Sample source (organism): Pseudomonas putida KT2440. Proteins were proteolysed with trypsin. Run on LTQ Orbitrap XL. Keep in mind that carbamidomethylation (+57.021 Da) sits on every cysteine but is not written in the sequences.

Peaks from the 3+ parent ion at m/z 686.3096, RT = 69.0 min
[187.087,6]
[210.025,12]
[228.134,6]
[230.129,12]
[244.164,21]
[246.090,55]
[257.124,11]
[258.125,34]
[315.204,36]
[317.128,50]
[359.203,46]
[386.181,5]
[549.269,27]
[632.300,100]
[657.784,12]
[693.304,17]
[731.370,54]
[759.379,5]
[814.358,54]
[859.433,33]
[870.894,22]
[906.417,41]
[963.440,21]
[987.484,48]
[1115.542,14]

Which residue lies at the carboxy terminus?
K, that is, lysine.

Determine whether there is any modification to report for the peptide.
None.

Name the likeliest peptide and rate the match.
1) MNALNQAHCEACRADAPK | 90%

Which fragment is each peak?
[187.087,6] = unknown
[210.025,12] = unknown
[228.134,6] = int. LN
[230.129,12] = unknown
[244.164,21] = y2+
[246.090,55] = b2+
[257.124,11] = unknown
[258.125,34] = unknown
[315.204,36] = y3+
[317.128,50] = b3+
[359.203,46] = unknown
[386.181,5] = unknown
[549.269,27] = unknown
[632.300,100] = unknown
[657.784,12] = y11++
[693.304,17] = y12++
[731.370,54] = unknown
[759.379,5] = unknown
[814.358,54] = b14++
[859.433,33] = unknown
[870.894,22] = y15++
[906.417,41] = y16++
[963.440,21] = y17++
[987.484,48] = unknown
[1115.542,14] = unknown

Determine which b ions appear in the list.
b2, b3 and b14.

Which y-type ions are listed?
y2, y3, y11, y12, y15, y16 and y17.